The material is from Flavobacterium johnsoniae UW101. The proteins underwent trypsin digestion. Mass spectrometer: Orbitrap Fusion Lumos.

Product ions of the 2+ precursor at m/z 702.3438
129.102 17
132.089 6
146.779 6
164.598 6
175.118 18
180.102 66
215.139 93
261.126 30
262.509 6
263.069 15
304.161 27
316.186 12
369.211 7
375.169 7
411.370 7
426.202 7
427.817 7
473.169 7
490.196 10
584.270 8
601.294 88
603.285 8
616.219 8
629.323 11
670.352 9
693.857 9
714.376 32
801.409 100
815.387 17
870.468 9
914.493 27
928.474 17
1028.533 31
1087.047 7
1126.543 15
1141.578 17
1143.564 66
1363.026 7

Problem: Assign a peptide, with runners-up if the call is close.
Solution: LM(ox)DNLSLPAEER
Confidence in the match: secure

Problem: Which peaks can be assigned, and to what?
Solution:
* 175.12 = y1+
* 261.13 = b2+
* 263.07 = int M(ox)D
* 304.16 = y2+
* 369.21 = int SLPA
* 473.17 = b4-NH3+
* 490.20 = b4+
* 584.27 = y5-NH3+
* 601.29 = y5+
* 603.29 = b5+
* 714.38 = y6+
* 801.41 = y7+
* 914.49 = y8+
* 1028.53 = y9+
* 1126.54 = y10-NH3+
* 1143.56 = y10+

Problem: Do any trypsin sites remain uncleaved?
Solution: No, none.

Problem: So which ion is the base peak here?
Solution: Ion: y7+. m/z: 801.409. Corresponds to the last 7 residues (SLPAEER), charge 1+.

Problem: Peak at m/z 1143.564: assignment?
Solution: m/z 1143.564 = y10+; the last 10 residues (DNLSLPAEER), charge 1+.